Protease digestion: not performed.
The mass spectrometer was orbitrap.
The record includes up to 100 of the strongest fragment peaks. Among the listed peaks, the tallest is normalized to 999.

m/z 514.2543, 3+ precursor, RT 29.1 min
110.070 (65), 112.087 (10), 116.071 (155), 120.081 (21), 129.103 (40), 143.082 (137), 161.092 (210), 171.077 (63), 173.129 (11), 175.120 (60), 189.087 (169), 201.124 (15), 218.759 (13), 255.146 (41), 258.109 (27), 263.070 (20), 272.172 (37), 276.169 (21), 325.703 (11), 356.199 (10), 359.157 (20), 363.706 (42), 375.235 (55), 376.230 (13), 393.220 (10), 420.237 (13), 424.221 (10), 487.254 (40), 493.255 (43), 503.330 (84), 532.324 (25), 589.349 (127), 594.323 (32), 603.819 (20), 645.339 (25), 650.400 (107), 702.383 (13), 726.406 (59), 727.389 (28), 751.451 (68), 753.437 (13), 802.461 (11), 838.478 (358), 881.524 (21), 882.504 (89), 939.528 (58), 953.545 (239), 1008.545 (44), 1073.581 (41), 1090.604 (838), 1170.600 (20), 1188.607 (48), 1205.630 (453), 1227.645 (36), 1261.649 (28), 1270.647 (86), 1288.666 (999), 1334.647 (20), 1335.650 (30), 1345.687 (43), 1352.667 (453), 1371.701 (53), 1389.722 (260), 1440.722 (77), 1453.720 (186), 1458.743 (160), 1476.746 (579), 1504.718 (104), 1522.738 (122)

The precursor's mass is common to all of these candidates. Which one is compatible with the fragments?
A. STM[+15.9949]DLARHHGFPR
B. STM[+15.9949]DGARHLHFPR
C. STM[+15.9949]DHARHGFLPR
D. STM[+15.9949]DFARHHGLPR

C, namely STM[+15.9949]DHARHGFLPR. Matched b and y ions by option: 7 for A, 7 for B, 13 for C and 7 for D.

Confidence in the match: 0.99
Assigned peaks: 110.070 -> imm(H), 112.087 -> imm(R-NH3), 120.081 -> imm(F), 161.092 -> a2+, 171.077 -> b2-H2O+, 175.120 -> y1+, 189.087 -> b2+, 255.146 -> y2-NH3+, 263.070 -> int M[+15.9949]D, 272.172 -> y2+, 363.706 -> y6++, 532.324 -> y4+, 589.349 -> y5+, 726.406 -> y6+, 882.504 -> y7+, 953.545 -> y8+, 1073.581 -> y9-NH3+, 1090.604 -> y9+, 1188.607 -> y10-NH3+, 1205.630 -> y10+, 1288.666 -> y11-CH4SO+, 1334.647 -> y11-H2O+, 1335.650 -> y11-NH3+, 1352.667 -> y11+, 1389.722 -> y12-CH4SO+, 1453.720 -> y12+
Probable co-eluting peptide: STSTFKVTR, 2+, precursor 513.78. Ions: 276.169 -> y2+, 375.235 -> y3+, 503.330 -> y4+, 650.400 -> y5+, 751.451 -> y6+, 838.478 -> y7+, 939.528 -> y8+